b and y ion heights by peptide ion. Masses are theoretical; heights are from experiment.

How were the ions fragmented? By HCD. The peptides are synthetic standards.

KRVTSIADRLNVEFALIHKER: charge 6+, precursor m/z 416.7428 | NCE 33
175.119; 545 = y1
228.138; 11 = y5+++
285.161; 590 = y4++
285.203; 34 = b2
286.679; 45 = b5++
304.162; 136 = y2
338.535; 11 = y8+++
341.703; 250 = y5++
343.205; 79 = b9+++
380.900; 45 = b10+++
398.245; 238 = y6++
418.914; 295 = b11+++
432.257; 363 = y3
433.764; 329 = y7++
451.937; 11 = b12+++
485.319; 11 = b4
507.298; 250 = y8++
514.304; 227 = b9++
542.314; 68 = y13+++
569.315; 636 = y4
570.846; 102 = b10++
572.352; 68 = b5
605.348; 57 = b16+++
627.867; 999 = b11++
677.402; 91 = b12++
682.399; 250 = y5
685.436; 23 = b6
741.923; 68 = b13++
795.484; 79 = y6
866.521; 23 = y7
871.500; 34 = b8

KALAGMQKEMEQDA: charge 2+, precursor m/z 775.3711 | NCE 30
200.139; 301 = b2
205.082; 287 = y2
313.223; 493 = b3
333.140; 342 = y3
384.261; 643 = b4
441.282; 178 = b5
462.183; 68 = y4
479.263; 82 = b9++
544.783; 110 = b10++
572.323; 342 = b6
593.224; 82 = y5
609.305; 315 = b11++
673.334; 424 = b12++
700.381; 397 = b7
730.847; 999 = b13++
828.476; 274 = b8
850.361; 260 = y7
957.519; 287 = b9
978.420; 151 = y8
1088.559; 356 = b10
1109.460; 110 = y9
1166.482; 383 = y10
1217.602; 411 = b11
1237.519; 328 = y11
1350.603; 205 = y12
1421.640; 82 = y13

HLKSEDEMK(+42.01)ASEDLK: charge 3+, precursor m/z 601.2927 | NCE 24
147.113; 200 = y1
251.150; 80 = b2
260.197; 669 = y2
355.677; 150 = b6++
416.724; 150 = y7++
420.198; 160 = b7++
482.244; 280 = y8++
485.719; 280 = b8++
570.771; 679 = b9++
591.298; 470 = y5
606.290; 310 = b10++
662.336; 899 = y6
710.347; 140 = b6
771.841; 999 = b13++
776.364; 80 = y13++
828.383; 140 = b14++
832.441; 480 = y7
832.906; 170 = y14++
839.389; 130 = b7
963.482; 160 = y8
970.430; 80 = b8

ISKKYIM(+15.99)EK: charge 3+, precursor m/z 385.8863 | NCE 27
147.113; 60 = y1
201.123; 30 = b2
414.220; 40 = y6++
423.191; 60 = y3
478.268; 120 = y7++
521.784; 999 = y8++
536.275; 60 = y4
620.377; 40 = b5
699.338; 160 = y5
827.433; 220 = y6

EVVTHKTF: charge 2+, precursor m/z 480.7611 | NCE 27
166.086; 320 = y1
229.118; 709 = b2
267.134; 200 = y2
317.171; 270 = y5++
328.187; 100 = b3
366.706; 579 = y6++
395.229; 400 = y3
398.222; 220 = b7++
416.240; 190 = y7++
429.234; 50 = b4
532.288; 519 = y4
566.293; 60 = b5
633.336; 769 = y5
694.388; 160 = b6
732.404; 999 = y6
795.436; 170 = b7

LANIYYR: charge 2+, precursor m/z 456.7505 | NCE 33
175.119; 100 = y1
185.128; 340 = b2
299.171; 240 = b3
338.182; 140 = y2
412.255; 20 = b4
501.246; 599 = y3
614.330; 270 = y4
728.373; 999 = y5
799.410; 509 = y6

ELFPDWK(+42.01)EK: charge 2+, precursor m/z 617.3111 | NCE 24
147.113; 20 = y1
243.134; 420 = b2
276.155; 20 = y2
390.202; 100 = b3
422.714; 819 = y6++
446.261; 50 = y3
496.248; 569 = y7++
632.340; 60 = y4
747.367; 70 = y5
844.420; 999 = y6
991.488; 210 = y7

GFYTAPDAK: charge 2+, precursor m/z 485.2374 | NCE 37
147.113; 120 = y1
205.097; 150 = b2
215.618; 10 = y4++
218.150; 689 = y2
333.177; 120 = y3
368.160; 20 = b3
430.230; 999 = y4
501.267; 360 = y5
602.314; 350 = y6
765.378; 180 = y7

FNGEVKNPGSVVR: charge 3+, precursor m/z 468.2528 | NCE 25
175.119; 50 = y1
262.119; 240 = b2
274.187; 60 = y2
307.685; 380 = y6++
319.140; 30 = b3
364.706; 20 = y7++
373.256; 70 = y3
428.754; 140 = y8++
448.183; 20 = b4
460.288; 220 = y4
478.288; 220 = y9++
517.309; 180 = y5
542.809; 40 = y10++
547.251; 10 = b5
565.285; 10 = b11++
571.320; 999 = y11++
614.362; 450 = y6
628.341; 480 = y12++
675.346; 20 = b6
728.405; 200 = y7
789.389; 50 = b7
856.500; 40 = y8
955.568; 10 = y9

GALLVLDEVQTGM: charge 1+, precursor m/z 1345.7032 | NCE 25
242.150; 90 = b3
308.127; 20 = y3
355.234; 300 = b4
436.186; 120 = y4
454.302; 629 = b5
535.254; 30 = y5
567.386; 350 = b6
664.297; 30 = y6
682.413; 280 = b7
779.324; 30 = y7
811.456; 919 = b8
892.408; 70 = y8
910.524; 999 = b9
991.477; 40 = y9
1038.583; 240 = b10
1104.561; 20 = y10
1139.631; 380 = b11
1196.652; 70 = b12

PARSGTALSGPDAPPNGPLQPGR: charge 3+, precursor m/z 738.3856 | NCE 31
175.119; 20 = y1
325.198; 10 = b3
329.193; 230 = y3
377.714; 20 = b8++
412.230; 20 = b4
421.230; 10 = b9++
449.741; 20 = b10++
457.252; 30 = y4
468.257; 80 = y9++
469.252; 20 = b5
498.267; 10 = b11++
516.783; 999 = y10++
552.301; 20 = y11++
555.781; 150 = b12++
570.299; 20 = b6
591.299; 60 = b13++
639.826; 20 = b14++
641.337; 70 = b7
658.341; 20 = y13++
667.389; 70 = y6
724.410; 80 = y7
754.421; 130 = b8
773.884; 10 = b17++
838.453; 50 = y8
841.453; 90 = b9
898.474; 110 = b10
935.506; 350 = y9
1032.558; 420 = y10
1103.596; 30 = y11
1110.554; 240 = b12
1181.591; 280 = b13
1218.623; 10 = y12
1315.675; 10 = y13

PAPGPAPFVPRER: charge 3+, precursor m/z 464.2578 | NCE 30
169.097; 200 = b2
175.119; 60 = y1
323.171; 70 = b4
450.756; 280 = y7++
486.275; 70 = y8++
534.801; 420 = y9++
557.315; 40 = y4
563.312; 739 = y10++
611.838; 999 = y11++
647.357; 120 = y12++
900.505; 80 = y7

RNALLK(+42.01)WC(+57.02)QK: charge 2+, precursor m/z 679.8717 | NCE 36
147.113; 200 = y1
271.151; 40 = b2
275.171; 110 = y2
342.188; 40 = b3
369.735; 100 = b6++
435.202; 300 = y3
455.272; 180 = b4
462.774; 60 = b7++
568.357; 440 = b5
621.281; 160 = y4
738.462; 999 = b6
791.387; 90 = y5
904.471; 30 = y6
924.541; 470 = b7
1084.572; 260 = b8
1212.631; 70 = b9

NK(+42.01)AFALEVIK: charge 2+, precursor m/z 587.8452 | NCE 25
147.113; 50 = y1
260.197; 40 = y2
285.156; 759 = b2
356.193; 230 = b3
359.265; 30 = y3
488.308; 50 = y4
503.261; 60 = b4
530.824; 130 = y9++
574.298; 20 = b5
601.392; 70 = y5
672.429; 170 = y6
687.382; 10 = b6
816.425; 20 = b7
819.497; 480 = y7
890.535; 999 = y8
915.493; 30 = b8
1028.578; 20 = b9